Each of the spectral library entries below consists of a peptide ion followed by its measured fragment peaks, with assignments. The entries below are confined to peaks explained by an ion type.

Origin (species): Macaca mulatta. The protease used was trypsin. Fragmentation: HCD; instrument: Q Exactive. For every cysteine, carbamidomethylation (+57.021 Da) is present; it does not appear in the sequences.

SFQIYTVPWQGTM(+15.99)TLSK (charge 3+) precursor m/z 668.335
101.0713|0.72 = imm Q
120.0811|0.27 = imm F
129.1023|0.11 = y1-H2O+
136.0754|0.34 = imm Y
147.1125|0.15 = y1+
159.0915|0.44 = imm W
197.1286|0.10 = int(VP)
207.1127|1.00 = a2+
214.1548|0.05 = int(QI-CO)
234.1457|0.27 = y2+
235.1075|0.39 = b2+
242.1495|0.13 = int(QI)
247.1074|0.22 = int(YT-H2O)
256.1439|0.55 = int(PW-CO)
265.1181|0.09 = int(YT)
276.1333|0.10 = int(FQ)
284.1388|0.75 = int(PW)
315.1440|0.10 = int(WQ)
345.1547|0.09 = b3-H2O+
360.1902|0.23 = int(IYT-H2O)
363.1659|0.62 = b3+
378.2033|0.10 = int(IYT)
412.1985|0.47 = int(PWQ)
432.2176|0.12 = y8-H2O++
448.2713|0.13 = y4+
476.2484|0.26 = b4+
550.7901|0.15 = y10-CH4SO++
574.2765|0.10 = y10-NH3++
582.7899|0.77 = y10++
632.3259|0.13 = y11++
689.3813|0.42 = y7-CH4SO+
722.3488|0.14 = b6-H2O+
753.3795|0.90 = y7+
817.4413|0.16 = y8-CH4SO+
821.4141|0.12 = b7-H2O+
863.4288|0.10 = y8-H2O+
864.4185|0.45 = y8-NH3+
881.4420|0.46 = y8+
1003.5208|0.05 = y9-CH4SO+
1067.5172|0.12 = y9+
1100.5740|0.18 = y10-CH4SO+
1164.5707|0.37 = y10+
Certainty: secure